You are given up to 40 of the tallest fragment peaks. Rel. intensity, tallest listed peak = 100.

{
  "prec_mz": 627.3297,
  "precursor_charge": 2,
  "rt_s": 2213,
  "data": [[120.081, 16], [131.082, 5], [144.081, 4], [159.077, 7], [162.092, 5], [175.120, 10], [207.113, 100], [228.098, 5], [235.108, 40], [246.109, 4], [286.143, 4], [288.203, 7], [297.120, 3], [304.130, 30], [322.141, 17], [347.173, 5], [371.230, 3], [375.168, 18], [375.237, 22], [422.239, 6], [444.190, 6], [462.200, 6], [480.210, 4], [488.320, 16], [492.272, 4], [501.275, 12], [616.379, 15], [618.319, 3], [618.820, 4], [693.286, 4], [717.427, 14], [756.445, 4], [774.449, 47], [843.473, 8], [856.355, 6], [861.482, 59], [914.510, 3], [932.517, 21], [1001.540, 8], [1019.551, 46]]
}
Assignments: y1 (175.120); y2 (288.203); y3 (375.237); y4 (488.320); y5 (616.379); y6 (717.427); y7 (774.449); y8 (861.482); y9 (932.517); y10 (1019.551); b2 (235.108); b3 (322.141); b5 (480.210); y7-H2O (756.445); y8-H2O (843.473); y8-H2O^2 (422.239); y9-H2O (914.510); y10-H2O (1001.540); y10-H2O^2 (501.275); b3-H2O (304.130); b4-H2O (375.168); b5-H2O (462.200); a2 (207.113); prec-H2O^2 (618.319); prec-NH3^2 (618.820); internal SA-CO (131.082); internal SA (159.077); internal SAS-H2O (228.098); internal SAS (246.109); Imm-F (120.081)
Potential peptides:
* SFSASGTQLSLR, 99%
Chemical formula: C53H88N16O19 | Monoisotopic mass: 1252.6412 Da | Precursor mass error: +2.9 ppm | Protein: Ephrin type-A receptor 1 (EPHA1, P21709) | Location: 340-351 | Species: Homo sapiens | Neutral mass: 1252.645 Da | Order not shown by the fragments: S1-F2

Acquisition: This one is from Homo sapiens. Which fragmentation method? HCD.